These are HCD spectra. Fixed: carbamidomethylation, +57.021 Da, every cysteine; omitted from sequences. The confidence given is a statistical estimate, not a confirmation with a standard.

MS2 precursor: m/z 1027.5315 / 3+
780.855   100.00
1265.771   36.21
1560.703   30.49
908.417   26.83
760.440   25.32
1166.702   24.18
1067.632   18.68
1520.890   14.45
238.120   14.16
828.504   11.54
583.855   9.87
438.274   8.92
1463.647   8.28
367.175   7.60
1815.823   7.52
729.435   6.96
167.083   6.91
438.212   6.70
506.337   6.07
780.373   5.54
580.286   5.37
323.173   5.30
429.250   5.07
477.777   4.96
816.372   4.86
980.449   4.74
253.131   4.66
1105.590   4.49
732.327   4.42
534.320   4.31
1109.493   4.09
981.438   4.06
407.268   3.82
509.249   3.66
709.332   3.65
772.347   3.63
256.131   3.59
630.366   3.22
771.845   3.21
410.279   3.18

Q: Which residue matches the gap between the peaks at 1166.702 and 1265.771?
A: Here the gap is 99.069, a match for valine (V) with its residue mass of 99.068.

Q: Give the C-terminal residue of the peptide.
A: H (histidine).

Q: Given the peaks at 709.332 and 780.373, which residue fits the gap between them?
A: The residue mass of alanine (A) is 71.037, which matches the gap of 71.041.

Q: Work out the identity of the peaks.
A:
y2 253.131
y4 367.175
y5 438.212
y6 509.249
y7 580.286
y8 709.332
y9 780.373
y11 980.449
y12 1109.493
y15 1463.647
y15^2 732.327
y16 1560.703
y16^2 780.855
y17^2 816.372
y19 1815.823
y19^2 908.417
b5 438.274
b9 760.440
b12 1067.632
b13 1166.702
b14 1265.771
b17 1520.890
y16-H2O^2 771.845
y16-NH3^2 772.347
a5 410.279
int PSA-H2O 238.120
int PSA 256.131
int PPQ 323.173
int PPLV 407.268
int PPLVV 506.337

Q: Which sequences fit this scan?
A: PGLGLPPGAPPLVVPSAPPQEEAEAEAAAGGPH [high]

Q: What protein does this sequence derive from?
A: Arrestin domain-containing protein 1 (ARRDC1, Q8N5I2), residues 295 to 327.

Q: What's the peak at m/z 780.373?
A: m/z 780.373 is labelled y9, which refers to the last 9 residues (AEAAAGGPH), charge 1+.

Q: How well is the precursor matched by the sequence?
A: The calculated m/z comes out at 1027.5278, for an error of +3.6 ppm.

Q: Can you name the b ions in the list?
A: b5, b9, b12, b13, b14 and b17.